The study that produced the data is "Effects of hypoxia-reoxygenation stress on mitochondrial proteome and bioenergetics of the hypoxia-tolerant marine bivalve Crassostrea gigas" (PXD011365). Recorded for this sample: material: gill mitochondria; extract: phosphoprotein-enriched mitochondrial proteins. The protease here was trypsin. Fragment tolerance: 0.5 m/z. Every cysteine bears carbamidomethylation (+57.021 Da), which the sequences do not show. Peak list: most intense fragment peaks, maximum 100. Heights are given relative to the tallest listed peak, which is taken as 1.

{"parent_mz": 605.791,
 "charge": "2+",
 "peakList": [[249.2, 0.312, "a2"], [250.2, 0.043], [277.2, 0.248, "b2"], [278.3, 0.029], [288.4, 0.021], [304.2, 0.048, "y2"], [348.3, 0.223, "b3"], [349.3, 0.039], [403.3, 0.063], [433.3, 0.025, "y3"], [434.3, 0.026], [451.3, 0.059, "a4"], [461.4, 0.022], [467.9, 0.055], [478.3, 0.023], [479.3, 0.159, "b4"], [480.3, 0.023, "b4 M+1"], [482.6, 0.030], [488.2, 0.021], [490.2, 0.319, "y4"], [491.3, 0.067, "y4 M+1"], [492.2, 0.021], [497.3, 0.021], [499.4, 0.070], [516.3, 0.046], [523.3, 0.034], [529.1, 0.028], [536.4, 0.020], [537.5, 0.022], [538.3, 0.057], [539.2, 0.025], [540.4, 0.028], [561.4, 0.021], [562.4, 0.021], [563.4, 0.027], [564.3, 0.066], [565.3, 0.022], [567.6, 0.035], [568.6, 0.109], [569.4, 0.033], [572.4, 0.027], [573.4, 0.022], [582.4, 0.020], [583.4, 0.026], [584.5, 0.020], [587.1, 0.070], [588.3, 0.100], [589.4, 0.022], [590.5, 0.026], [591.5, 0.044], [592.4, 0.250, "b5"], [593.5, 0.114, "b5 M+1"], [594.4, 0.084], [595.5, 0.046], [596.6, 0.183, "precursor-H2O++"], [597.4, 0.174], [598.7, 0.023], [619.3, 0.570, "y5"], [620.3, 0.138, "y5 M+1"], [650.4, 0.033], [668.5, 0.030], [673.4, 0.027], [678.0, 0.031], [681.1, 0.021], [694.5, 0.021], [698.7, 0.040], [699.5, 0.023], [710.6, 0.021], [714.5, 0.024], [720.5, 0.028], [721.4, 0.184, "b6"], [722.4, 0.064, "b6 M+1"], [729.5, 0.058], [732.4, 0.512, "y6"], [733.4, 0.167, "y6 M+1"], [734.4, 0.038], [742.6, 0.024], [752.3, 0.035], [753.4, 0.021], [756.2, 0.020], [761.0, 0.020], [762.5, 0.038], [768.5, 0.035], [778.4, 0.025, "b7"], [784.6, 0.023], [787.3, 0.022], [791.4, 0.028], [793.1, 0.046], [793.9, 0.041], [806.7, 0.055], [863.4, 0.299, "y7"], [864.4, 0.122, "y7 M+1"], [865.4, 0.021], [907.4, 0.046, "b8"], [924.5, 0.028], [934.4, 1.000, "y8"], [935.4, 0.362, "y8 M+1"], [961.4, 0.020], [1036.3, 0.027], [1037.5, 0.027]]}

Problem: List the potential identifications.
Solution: YLAMIEGEER
Match probability: 0.99

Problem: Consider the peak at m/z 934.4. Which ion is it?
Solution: Peak m/z 934.4 -> y8: the last 8 residues (AMIEGEER), charge 1+.

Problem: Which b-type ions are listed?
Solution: b2, b3, b4, b5, b6, b7 and b8.